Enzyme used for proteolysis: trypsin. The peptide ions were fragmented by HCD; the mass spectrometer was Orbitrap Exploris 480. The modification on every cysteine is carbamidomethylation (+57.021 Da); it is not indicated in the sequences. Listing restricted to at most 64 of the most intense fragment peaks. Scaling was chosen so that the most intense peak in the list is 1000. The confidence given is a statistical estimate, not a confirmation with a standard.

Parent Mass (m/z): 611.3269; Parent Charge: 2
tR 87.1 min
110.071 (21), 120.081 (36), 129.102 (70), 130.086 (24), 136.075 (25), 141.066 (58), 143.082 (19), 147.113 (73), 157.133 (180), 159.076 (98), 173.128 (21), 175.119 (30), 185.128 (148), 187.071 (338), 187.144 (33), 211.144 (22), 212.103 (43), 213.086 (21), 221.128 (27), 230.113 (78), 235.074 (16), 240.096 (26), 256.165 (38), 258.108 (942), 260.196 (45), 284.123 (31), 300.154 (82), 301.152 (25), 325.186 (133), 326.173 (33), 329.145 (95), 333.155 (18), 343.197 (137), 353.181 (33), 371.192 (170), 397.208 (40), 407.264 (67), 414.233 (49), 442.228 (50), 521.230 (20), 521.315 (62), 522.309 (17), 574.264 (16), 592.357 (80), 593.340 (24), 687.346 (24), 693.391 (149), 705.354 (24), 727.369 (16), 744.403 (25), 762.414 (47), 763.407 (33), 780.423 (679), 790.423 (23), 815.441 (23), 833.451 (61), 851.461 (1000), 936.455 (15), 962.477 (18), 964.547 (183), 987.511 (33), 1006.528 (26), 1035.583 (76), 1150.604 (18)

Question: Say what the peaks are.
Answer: 147.113 y1 +K, 260.196 y2 +L, 407.264 y3 +F, 693.391 y6 +TAN, 780.423 y7 +S, 851.461 y8 +A, 964.547 y9 +L, 1035.583 y10 +A, 1150.604 y11 +D, 187.071 b2 +AD, 258.108 b3 +A, 371.192 b4 +L, 442.228 b5 +A, 129.102 y1-H2O, 130.086 y1-NH3, 762.414 y7-H2O, 833.451 y8-H2O, 240.096 b3-H2O, 353.181 b4-H2O, 159.076 a2, 230.113 a3, 343.197 a4, 414.233 a5, 157.133 internal AL-CO, 185.128 internal AL, 256.165 internal ALA, 300.154 internal DAL, 333.155 internal ANF, 120.081 immonium F

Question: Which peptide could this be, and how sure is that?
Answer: ADALASTANFLK (confidence 99%)

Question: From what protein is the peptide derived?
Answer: Conserved hypothetical exported protein (RL4716, Q1MA41, Rhizobium johnstonii), residues 219 to 230 (other genes whose proteins hold it: 15).

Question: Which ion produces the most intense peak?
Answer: What appears at m/z 851.461 is y8, namely the last 8 residues (ASTANFLK), charge 1+.